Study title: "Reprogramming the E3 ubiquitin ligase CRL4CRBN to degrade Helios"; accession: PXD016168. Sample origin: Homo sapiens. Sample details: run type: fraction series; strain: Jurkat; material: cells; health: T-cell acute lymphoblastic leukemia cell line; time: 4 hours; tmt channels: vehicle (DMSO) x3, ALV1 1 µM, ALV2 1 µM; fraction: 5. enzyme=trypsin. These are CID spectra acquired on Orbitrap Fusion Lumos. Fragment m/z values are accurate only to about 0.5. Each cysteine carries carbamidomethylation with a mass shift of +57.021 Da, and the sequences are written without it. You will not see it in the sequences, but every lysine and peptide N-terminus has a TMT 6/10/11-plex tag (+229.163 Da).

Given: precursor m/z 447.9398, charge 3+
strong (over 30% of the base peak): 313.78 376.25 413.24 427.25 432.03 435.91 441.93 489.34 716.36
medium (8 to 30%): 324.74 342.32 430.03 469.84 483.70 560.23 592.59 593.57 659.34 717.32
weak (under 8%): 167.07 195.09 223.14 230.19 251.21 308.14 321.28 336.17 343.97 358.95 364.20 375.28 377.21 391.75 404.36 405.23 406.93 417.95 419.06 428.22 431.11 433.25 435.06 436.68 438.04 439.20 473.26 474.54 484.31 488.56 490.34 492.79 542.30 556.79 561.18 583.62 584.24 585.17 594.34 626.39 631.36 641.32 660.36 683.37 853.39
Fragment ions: 376.25: y1 +K | 489.34: y2 +L | 626.39: y3 +H | 313.78: y3++ | 683.37: y4 +G | 342.32: y4++ | 391.75: y5++ +V | 473.26: b2 +GW | 560.23: b3 +S | 659.34: b4 +V | 716.36: b5 +G | 853.39: b6 +H | 427.25: b6++ | 483.70: b7++ +L | 542.30: b3-H2O | 641.32: b4-H2O | 441.93: precursor-H2O+++ | 377.21: y1 isotope | 490.34: y2 isotope | 561.18: b3 isotope | 660.36: b4 isotope | 717.32: b5 isotope
Call: GWSVGHLK
Match probability: 99%
Not ruled out: none in contention
Modified residues: only the fixed ones
Cleavages seen: 6 of 7
Protein: Homocysteine-responsive endoplasmic reticulum-resident ubiquitin-like domain member 1 protein (HERPUD1, Q15011)
Taxon: Homo sapiens